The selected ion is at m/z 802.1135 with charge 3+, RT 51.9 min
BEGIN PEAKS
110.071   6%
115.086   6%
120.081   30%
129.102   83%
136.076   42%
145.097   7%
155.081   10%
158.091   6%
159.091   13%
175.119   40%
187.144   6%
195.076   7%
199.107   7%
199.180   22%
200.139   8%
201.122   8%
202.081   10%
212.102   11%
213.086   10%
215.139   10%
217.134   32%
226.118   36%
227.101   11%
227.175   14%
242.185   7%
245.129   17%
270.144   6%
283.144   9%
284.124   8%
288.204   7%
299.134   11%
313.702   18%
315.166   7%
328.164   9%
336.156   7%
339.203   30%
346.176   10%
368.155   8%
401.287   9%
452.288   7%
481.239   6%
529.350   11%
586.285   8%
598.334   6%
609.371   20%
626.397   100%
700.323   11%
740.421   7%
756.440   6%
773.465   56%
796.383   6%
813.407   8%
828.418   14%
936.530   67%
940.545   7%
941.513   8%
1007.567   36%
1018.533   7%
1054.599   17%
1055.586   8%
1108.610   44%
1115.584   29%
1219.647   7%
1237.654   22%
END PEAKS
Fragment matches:
- 175.12: y(1)
- 288.20: y(2)
- 401.29: y(3)
- 529.35: y(4)
- 626.40: y(5)
- 313.70: y(5)^2
- 773.47: y(6)
- 936.53: y(7)
- 1007.57: y(8)
- 1108.61: y(9)
- 1237.65: y(10)
- 227.18: b(2)
- 940.55: b(9)
- 158.09: y(1)-NH3
- 609.37: y(5)-NH3
- 756.44: y(6)-NH3
- 1219.65: y(10)-H2O
- 199.18: a(2)
- 201.12: internal-SL
- 202.08: internal-NS
- 212.10: internal-PN
- 217.13: internal-FP-CO
- 226.12: internal-PQ
- 242.19: internal-LK
- 245.13: internal-FP
- 299.13: internal-PNS
- 315.17: internal-LSN
- 336.16: internal-TAY
- 339.20: internal-PQI
- 452.29: internal-PQIL
- 586.29: internal-PNSSLS
- 120.08: Imm-F
- 136.08: Imm-Y
Ranking:
1. LLKPNSSLSNLETAYFPQILR, 0.99
Chemical formula: C110H178N28O32; Calculated monoisotopic mass: 2403.3162 Da; Precursor error: +1.0 ppm; Matched intensity: 68%; Order not shown by the fragments: K3-S9, N10-L11

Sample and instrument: Experimental condition: run type: standard. Acquired with HCD fragmentation. No biological sample was used; the peptides were synthesised.